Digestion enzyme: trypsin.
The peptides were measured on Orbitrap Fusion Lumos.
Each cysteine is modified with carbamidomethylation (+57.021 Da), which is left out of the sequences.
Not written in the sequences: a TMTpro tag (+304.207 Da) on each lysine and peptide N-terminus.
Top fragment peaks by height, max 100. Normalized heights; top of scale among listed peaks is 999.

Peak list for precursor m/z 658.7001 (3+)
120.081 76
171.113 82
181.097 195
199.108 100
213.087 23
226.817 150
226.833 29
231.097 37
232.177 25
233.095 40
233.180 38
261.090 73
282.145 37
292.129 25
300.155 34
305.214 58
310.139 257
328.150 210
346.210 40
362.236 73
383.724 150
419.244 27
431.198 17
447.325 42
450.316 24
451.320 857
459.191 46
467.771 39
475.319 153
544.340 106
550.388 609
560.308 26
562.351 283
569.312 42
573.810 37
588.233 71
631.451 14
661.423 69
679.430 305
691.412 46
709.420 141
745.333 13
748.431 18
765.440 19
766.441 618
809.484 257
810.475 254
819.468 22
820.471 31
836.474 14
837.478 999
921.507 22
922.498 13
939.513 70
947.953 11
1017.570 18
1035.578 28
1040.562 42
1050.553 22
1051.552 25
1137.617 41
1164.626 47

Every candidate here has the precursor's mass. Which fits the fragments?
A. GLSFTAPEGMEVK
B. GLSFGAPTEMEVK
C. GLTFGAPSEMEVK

Answer: B

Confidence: 0.99
Marked peaks: {"imm(F)": 120.081, "internal-PT-CO": 171.113, "internal-PT-H2O": 181.097, "internal-PT": 199.108, "internal-TE-H2O": 213.087, "internal-TE": 231.097, "internal-EM-CO": 233.095, "internal-EM": 261.090, "internal-SFG": 292.129, "tag ion": 305.214, "internal-PTE-H2O": 310.139, "internal-PTE": 328.150, "b1": 362.236, "a2": 447.325, "y1": 451.320, "internal-PTEM": 459.191, "b2": 475.319, "b3-H2O": 544.340, "y2": 550.388, "y7-H2O++": 560.308, "b3": 562.351, "y7++": 569.312, "internal-PTEME": 588.233, "y3-H2O": 661.423, "y3": 679.430, "b4-H2O": 691.412, "b4": 709.420, "b5-H2O": 748.431, "b5": 766.441, "a6": 809.484, "y4": 810.475, "b6-H2O": 819.468, "b6": 837.478, "y5-H2O": 921.507, "y5": 939.513, "b8-H2O": 1017.570, "b8": 1035.578, "y6": 1040.562, "y7": 1137.617, "b9": 1164.626}